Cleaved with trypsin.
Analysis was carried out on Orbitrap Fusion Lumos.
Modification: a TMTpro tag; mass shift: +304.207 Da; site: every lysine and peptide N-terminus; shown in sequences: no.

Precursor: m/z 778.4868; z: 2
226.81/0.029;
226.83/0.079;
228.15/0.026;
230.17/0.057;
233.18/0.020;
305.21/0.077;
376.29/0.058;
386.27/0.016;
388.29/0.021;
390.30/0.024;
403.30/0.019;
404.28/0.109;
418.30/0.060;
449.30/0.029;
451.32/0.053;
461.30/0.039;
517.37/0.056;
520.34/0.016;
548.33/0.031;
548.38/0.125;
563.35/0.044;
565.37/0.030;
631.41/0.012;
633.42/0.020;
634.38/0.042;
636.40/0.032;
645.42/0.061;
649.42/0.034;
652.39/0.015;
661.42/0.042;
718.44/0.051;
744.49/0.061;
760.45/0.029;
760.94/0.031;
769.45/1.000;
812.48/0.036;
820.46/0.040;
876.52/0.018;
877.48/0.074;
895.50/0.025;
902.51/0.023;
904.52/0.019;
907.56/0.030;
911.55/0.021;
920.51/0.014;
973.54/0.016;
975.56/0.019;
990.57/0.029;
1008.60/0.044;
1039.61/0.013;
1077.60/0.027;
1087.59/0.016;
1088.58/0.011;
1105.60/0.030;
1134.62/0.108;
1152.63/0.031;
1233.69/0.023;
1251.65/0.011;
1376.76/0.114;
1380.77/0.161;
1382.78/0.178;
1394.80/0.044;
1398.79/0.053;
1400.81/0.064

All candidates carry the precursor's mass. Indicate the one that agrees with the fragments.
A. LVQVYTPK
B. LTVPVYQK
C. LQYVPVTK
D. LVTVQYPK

A

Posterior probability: 0.99
Annotation:
mz,ion
305.21,cleaved tag
390.30,a1
418.30,b1
451.32,y1
517.37,b2
548.38,y2
631.41,y3-H2O
645.42,b3
649.42,y3
744.49,b4
812.48,y4
907.56,b5
911.55,y5
1008.60,b6
1039.61,y6